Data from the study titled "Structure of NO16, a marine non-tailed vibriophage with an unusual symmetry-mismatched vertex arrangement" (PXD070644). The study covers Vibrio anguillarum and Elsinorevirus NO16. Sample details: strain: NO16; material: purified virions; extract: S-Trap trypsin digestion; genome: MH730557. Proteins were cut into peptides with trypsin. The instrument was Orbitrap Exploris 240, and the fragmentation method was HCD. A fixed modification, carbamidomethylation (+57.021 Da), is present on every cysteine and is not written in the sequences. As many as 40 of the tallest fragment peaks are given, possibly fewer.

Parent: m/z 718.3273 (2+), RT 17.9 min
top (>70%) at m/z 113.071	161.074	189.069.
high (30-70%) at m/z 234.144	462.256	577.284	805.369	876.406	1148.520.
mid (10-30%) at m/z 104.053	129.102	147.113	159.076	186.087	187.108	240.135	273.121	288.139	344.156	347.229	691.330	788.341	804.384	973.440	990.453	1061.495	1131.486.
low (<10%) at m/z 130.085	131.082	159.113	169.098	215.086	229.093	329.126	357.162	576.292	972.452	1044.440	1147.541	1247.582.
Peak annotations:
* 147.113 = y1
* 234.144 = y2
* 347.229 = y3
* 462.256 = y4
* 577.284 = y5
* 691.330 = y6
* 805.369 = y7
* 876.406 = y8
* 990.453 = y9
* 1061.495 = y10
* 1148.520 = y11
* 1247.582 = y12
* 189.069 = b2
* 288.139 = b3
* 129.102 = y1-H2O
* 130.085 = y1-NH3
* 788.341 = y7-NH3
* 1131.486 = y11-NH3
* 357.162 = b4-H2O
* 161.074 = a2
* 131.082 = internal SA-CO
* 159.076 = internal SA
* 159.113 = internal VS-CO
* 169.098 = internal VS-H2O
* 186.087 = internal AN
* 187.108 = internal VS
* 229.093 = internal NN
* 273.121 = internal SAN
* 344.156 = internal SANA
* 104.053 = immonium M
Candidates, best first:
1. GMVSANANNN[Deamidated]DLSK	85%
2. GMVSANANN[Deamidated]NDLSK	10%
Modified residues: deamidation on N10
Molecular formula: C56H94N18O24S
Theoretical neutral mass: 1434.6409 Da
Precursor error: -0.6 ppm
Explained intensity: 82%
Bond coverage: 12 of 13
Order taken from the database: G1-M2